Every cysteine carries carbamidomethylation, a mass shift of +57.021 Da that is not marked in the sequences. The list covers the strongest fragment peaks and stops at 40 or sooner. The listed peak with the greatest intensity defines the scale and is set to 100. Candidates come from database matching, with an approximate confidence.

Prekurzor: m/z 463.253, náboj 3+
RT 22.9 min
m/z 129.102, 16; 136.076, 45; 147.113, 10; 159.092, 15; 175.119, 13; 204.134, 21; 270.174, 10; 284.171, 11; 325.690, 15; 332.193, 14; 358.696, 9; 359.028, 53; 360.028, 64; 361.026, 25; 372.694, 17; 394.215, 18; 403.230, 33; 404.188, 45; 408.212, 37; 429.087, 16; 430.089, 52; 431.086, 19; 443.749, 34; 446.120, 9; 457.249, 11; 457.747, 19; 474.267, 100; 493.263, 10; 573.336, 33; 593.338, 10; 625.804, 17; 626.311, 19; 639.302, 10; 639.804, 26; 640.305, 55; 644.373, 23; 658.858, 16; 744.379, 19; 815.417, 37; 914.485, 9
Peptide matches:
1) (carb)-VCKAIEAVAAQGK | very likely
Elemental formula: C58H102N18O19S; Monoisotopic mass: 1386.7289 Da; Bonds covered: 8 of 12; Protein: Probable phosphoglycerate mutase 4 (PGAM4, Q8N0Y7); Position in protein: 239-251; Precursor neutral mass: 1386.737 Da; Residues whose order the peaks leave open: V1-A4, I5-E6
Marked peaks:
| m/z | ion |
|---|---|
| 129.102 | y1-H2O |
| 147.113 | y1 |
| 204.134 | y2 |
| 332.193 | y3 |
| 372.694 | b6 2+ |
| 403.230 | y4 |
| 408.212 | b7 2+ |
| 443.749 | y9 2+ |
| 457.249 | p-H2O 3+ |
| 457.747 | b8 2+ |
| 474.267 | y5 |
| 493.263 | b9 2+ |
| 573.336 | y6 |
| 644.373 | y7 |
| 744.379 | b6 |
| 815.417 | b7 |
| 914.485 | b8 |

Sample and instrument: The sample material stems from Homo sapiens. The data were collected using HCD fragmentation.